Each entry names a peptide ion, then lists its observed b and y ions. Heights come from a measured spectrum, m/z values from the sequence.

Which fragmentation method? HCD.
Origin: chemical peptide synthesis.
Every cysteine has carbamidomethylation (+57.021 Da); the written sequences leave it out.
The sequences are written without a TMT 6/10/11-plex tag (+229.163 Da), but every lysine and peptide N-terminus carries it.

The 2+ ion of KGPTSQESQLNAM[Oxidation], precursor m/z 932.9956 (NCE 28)
166.053 7 y1
237.090 10 y2
351.133 12 y3
464.217 8 y4
529.324 2 b6++
587.428 13 b1
592.276 2 y5
593.845 8 b7++
637.361 5 b8++
644.450 3 b2
679.308 3 y6
701.391 43 b9++
757.933 63 b10++
814.954 92 b11++
842.550 2 b4
850.473 100 b12++
929.582 2 b5
1057.641 5 b6
1186.683 8 b7
1273.715 4 b8
1278.563 2 y12
1401.774 7 b9
1514.858 7 b10
1628.901 2 b11

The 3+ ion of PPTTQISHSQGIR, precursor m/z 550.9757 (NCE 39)
175.119 49 y1
288.203 4 y2
327.223 12 b1
345.224 11 y3
349.191 30 y6++
392.707 17 y7++
449.249 7 y8++
473.283 22 y4
525.323 48 b3
546.306 6 b8++
560.315 100 y5
589.822 6 b9++
626.371 48 b4
662.852 3 y12++
682.362 30 b11++
697.374 54 y6
754.430 80 b5
784.406 93 y7
867.514 15 b6
897.490 26 y8
954.546 15 b7
1025.549 6 y9
1126.596 3 y10
1306.695 2 b10
1324.697 4 y12

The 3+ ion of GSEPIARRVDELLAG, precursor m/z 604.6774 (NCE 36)
147.076 27 y2
260.160 6 y3
287.192 2 b1
374.224 4 b2
470.774 4 b7++
503.266 87 b3
548.825 4 b8++
550.315 4 y10++
598.359 6 b9++
600.319 6 b4
655.383 100 y12++
655.873 96 b10++
713.403 4 b5
719.904 2 y13++
720.394 15 b11++
776.936 15 b12++
833.478 4 b13++
872.484 4 y8

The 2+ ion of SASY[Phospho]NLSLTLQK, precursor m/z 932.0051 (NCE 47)
317.202 100 b1
376.276 65 y1
388.239 70 b2
475.271 59 b3
504.334 35 y2
617.418 17 y3
718.301 11 b4
718.466 12 y4
831.550 3 y5
832.344 39 b5
918.582 3 y6
945.428 11 b6
1032.460 4 b7

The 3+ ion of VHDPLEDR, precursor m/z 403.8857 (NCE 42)
175.119 58 y1
233.652 44 b2++
290.146 29 y2
291.166 17 b3++
315.166 3 y5++
329.239 100 b1
419.188 20 y3
466.298 13 b2
532.273 20 y4
581.324 13 b3
629.325 15 y5